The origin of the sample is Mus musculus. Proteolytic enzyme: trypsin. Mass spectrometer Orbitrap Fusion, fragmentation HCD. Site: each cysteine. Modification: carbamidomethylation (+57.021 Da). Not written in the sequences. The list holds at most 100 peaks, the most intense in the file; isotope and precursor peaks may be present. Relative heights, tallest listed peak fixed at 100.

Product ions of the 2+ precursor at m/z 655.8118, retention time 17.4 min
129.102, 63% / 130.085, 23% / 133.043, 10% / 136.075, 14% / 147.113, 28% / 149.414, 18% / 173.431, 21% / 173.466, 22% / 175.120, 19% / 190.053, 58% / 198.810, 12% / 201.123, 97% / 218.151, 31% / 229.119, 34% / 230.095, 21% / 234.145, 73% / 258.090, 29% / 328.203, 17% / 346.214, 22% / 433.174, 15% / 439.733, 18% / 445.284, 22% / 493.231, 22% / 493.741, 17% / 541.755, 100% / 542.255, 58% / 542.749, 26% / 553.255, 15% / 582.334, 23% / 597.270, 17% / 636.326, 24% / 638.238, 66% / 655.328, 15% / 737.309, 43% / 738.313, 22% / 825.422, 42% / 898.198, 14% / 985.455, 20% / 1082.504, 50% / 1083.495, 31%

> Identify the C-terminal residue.
It is lysine (K).

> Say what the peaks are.
y1 +K 147.11, y2 +A 218.15, y3 +Q 346.21, y4 +V 445.28, y5 +H 582.33, y7 +NE 825.42, y8 +C 985.46, y8²⁺ 493.23, y9 +P 1082.50, y9²⁺ 541.76, b2 +VE 229.12, y1-H2O 129.10, y1-NH3 130.09, y10-H2O²⁺ 597.27, a2 201.12, internal-PC-CO 230.10, internal-PC 258.09, internal-PCNEH 638.24, internal-PCNEHV 737.31, imm. C(cam) 133.04, y9²⁺ iso1 542.26, internal-PCNEHV iso1 738.31

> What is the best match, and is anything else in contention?
VEPCNEHVQAK
Confidence: secure
Alternatives: none

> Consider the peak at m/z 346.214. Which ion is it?
m/z 346.214, ion y3, the last 3 residues (QAK), charge 1+.